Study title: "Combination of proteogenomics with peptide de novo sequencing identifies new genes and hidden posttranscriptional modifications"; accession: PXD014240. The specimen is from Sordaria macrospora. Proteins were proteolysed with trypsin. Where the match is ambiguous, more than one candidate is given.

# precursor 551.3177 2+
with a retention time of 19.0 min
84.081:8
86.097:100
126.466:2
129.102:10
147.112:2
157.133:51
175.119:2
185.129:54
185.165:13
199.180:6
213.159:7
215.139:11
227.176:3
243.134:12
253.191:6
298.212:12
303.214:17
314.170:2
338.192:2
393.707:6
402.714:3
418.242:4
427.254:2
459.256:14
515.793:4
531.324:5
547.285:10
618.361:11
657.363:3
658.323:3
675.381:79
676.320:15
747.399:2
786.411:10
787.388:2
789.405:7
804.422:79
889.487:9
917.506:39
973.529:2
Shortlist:
- ALIEGSLDRK - near certain
Modified residues: none
Precursor mass error: +1.7 ppm
Matched intensity: 87%
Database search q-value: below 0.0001
Protein: PH domain-containing protein (SMACR_06313, A0A8S9A2Y7)
Residues: 307-316
Peak annotations: 84.081 [immonium K-NH3]; 86.097 [immonium L/I]; 129.102 [y1-H2O]; 147.112 [y1]; 157.133 [a2]; 185.129 [b2]; 199.180 [int(LI-CO)]; 215.139 [int(IE-CO)]; 227.176 [int(LI)]; 243.134 [int(IE)]; 298.212 [b3]; 303.214 [y2]; 338.192 [y6^2]; 393.707 [y7-H2O^2]; 402.714 [y7^2]; 418.242 [y3]; 427.254 [b4]; 459.256 [y8^2]; 515.793 [y9^2]; 531.324 [y4]; 618.361 [y5]; 657.363 [y6-H2O]; 675.381 [y6]; 786.411 [y7-H2O]; 787.388 [y7-NH3]; 804.422 [y7]; 917.506 [y8]